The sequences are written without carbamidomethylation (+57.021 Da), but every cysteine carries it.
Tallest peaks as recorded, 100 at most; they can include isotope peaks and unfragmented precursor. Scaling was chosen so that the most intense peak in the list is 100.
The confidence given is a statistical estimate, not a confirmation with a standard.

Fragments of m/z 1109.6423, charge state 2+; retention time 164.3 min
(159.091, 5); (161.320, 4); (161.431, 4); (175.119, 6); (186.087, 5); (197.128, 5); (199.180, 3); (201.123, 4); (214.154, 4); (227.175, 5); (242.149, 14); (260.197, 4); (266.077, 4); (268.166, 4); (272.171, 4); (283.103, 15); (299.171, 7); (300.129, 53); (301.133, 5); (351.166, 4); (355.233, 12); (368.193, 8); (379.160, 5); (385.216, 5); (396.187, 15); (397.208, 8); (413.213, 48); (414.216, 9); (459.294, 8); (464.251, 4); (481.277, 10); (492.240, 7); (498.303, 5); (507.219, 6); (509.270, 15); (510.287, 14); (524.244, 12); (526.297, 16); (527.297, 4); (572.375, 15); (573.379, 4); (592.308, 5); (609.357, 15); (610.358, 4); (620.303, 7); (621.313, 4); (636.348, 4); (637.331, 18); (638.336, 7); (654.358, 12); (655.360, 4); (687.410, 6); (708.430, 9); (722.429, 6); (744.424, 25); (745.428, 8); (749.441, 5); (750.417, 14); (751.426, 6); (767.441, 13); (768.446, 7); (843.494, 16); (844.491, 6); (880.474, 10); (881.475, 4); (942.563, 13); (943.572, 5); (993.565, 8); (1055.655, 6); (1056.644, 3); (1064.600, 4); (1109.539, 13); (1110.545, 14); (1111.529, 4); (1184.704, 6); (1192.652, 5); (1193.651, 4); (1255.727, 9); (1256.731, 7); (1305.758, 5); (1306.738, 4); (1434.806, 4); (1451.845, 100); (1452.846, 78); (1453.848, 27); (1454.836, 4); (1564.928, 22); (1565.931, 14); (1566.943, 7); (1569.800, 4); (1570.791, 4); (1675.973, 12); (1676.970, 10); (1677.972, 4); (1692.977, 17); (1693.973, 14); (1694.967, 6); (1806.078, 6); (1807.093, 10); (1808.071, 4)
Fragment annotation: 186.087 [internal GQ], 197.128 [internal PV], 199.180 [internal LI-CO], 214.154 [internal QL-CO], 227.175 [internal LI], 242.149 [internal QL], 260.197 [y2], 268.166 [internal PVA], 283.103 [b3-NH3], 299.171 [internal GQL], 300.129 [b3], 301.133 [b3 isotope], 355.233 [internal QLI], 396.187 [b4-NH3], 397.208 [internal PVAE], 413.213 [b4], 414.216 [b4 isotope], 459.294 [y4], 498.303 [a5], 509.270 [b5-NH3], 526.297 [b5], 527.297 [b5 isotope], 572.375 [y5], 573.379 [y5 isotope], 609.357 [internal PVAEIV], 610.358 [internal PVAEIV isotope], 636.348 [b6-H2O], 637.331 [b6-NH3], 638.336 [b6-NH3 isotope], 654.358 [b6], 655.360 [b6 isotope], 687.410 [y6], 744.424 [y7], 745.428 [y7 isotope], 749.441 [b7-H2O], 750.417 [b7-NH3], 751.426 [b7-NH3 isotope], 767.441 [b7], 768.446 [b7 isotope], 843.494 [y8], 844.491 [y8 isotope], 942.563 [y9], 943.572 [y9 isotope], 1055.655 [y10], 1184.704 [y11], 1255.727 [y12], 1256.731 [y12 isotope], 1434.806 [y14-NH3], 1451.845 [y14], 1452.846 [y14 isotope], 1453.848 [y14 2nd isotope], 1564.928 [y15], 1565.931 [y15 isotope], 1566.943 [y15 2nd isotope], 1675.973 [y16-NH3], 1676.970 [y16-NH3 isotope], 1677.972 [y16-NH3 2nd isotope], 1692.977 [y16], 1693.973 [y16 isotope], 1694.967 [y16 2nd isotope], 1806.078 [y17], 1807.093 [y17 isotope]
First choice: NGQLIQLPVAEIVVGDIAQIK
Posterior probability: 99%
Mods: none | Share of listed intensity explained: 78% | Cleavages seen: 15 of 20 | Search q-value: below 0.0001 | From protein: Plasma membrane calcium-transporting ATPase 4 (Atp2b4, Q6Q477) | Position in protein: 195-215 | Observed mass: 2217.270 Da

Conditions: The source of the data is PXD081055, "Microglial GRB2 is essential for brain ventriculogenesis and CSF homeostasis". This one is from Mus musculus. Sample details: material: whole brain; genotype: wild type (Grb2 fl/fl control). The protease used was trypsin. Fragmentation was carried out by HCD, with Q Exactive Plus as the instrument.